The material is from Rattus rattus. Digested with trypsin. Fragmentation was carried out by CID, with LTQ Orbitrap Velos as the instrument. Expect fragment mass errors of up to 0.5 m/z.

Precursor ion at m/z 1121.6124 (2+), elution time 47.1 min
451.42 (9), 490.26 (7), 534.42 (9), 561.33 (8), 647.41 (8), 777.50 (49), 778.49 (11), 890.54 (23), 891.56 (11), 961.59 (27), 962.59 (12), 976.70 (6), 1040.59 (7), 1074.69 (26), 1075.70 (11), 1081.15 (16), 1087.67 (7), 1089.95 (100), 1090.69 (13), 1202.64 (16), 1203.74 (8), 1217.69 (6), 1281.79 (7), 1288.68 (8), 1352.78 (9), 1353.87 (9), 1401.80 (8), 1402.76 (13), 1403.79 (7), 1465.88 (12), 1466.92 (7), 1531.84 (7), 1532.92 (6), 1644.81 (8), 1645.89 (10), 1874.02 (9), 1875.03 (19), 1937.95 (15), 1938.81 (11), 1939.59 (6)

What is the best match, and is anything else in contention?
#1 (+304.21)-GQATDIAIQAEEIM(+15.99)K(+304.21) (high, 99%)

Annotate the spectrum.
b5 (777.50); b7 (961.59); b8 (1074.69); b6 (890.54); b9 (1202.64); b11 (1402.76); b7 isotope (962.59); y10 (1465.88); b6 isotope (891.56); b8 isotope (1075.70); b5 isotope (778.49); y9 (1352.78); y9 isotope (1353.87); y1 (451.42); b9 isotope (1203.74); b3 (561.33); b13 (1644.81); y10 isotope (1466.92); b11 isotope (1403.79); b12 (1531.84); b2 (490.26); y8 (1281.79); y6 (1040.59); b12 isotope (1532.92)